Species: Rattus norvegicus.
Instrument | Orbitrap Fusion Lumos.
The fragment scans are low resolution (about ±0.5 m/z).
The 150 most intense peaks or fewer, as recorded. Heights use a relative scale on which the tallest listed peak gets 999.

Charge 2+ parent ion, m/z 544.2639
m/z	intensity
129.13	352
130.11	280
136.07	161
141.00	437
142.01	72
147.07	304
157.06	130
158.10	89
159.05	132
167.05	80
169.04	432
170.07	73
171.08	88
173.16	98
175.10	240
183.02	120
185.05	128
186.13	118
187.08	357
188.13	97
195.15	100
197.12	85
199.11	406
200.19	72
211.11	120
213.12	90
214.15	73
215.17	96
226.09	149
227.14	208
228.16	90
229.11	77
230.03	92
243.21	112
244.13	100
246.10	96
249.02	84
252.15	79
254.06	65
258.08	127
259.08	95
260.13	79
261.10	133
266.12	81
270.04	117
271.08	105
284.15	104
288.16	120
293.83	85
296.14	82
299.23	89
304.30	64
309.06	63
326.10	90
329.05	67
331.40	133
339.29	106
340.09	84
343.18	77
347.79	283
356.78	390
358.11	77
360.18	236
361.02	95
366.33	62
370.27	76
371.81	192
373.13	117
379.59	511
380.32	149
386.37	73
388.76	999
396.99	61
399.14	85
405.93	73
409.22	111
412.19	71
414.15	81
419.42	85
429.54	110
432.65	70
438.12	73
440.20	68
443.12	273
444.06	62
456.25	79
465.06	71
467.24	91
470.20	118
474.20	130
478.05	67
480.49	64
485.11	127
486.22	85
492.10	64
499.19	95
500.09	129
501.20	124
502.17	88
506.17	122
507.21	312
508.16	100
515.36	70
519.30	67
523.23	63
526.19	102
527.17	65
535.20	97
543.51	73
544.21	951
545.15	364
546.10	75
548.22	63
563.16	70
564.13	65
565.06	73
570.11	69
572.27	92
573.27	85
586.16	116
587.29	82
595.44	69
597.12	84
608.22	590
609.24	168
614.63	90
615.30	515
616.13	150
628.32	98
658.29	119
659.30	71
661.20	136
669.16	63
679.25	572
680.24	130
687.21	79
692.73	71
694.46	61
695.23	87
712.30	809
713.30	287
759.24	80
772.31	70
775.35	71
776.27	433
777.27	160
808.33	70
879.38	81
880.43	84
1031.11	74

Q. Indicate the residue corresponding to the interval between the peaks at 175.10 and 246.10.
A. The spacing comes out at 71.00. That corresponds to alanine (A), residue mass 71.04.

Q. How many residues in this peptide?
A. Residue count: 10.

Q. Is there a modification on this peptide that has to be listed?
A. Yes, namely ammonia loss on the N-terminus and oxidation on M7.

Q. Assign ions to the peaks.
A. 157.06 y1-H2O, 171.08 a2, 175.10 y1, 199.11 b2, 246.10 y2, 284.15 a3, 343.18 y3-NH3, 360.18 y3, 388.76 y7^2, 409.22 b4, 507.21 y4, 508.16 y4 isotope, 535.20 precursor-H2O^2, 563.16 b6-H2O, 608.22 y5, 609.24 y5 isotope, 679.25 y6, 680.24 y6 isotope, 776.27 y7, 777.27 y7 isotope

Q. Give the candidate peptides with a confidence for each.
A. [Ammonia-loss]-QSIPATM[Oxidation]NAR (99%)

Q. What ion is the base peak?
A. You are looking at y7^2 at m/z 388.76, which corresponds to the last 7 residues (PATMNAR), charge 2+.

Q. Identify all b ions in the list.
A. b2 and b4.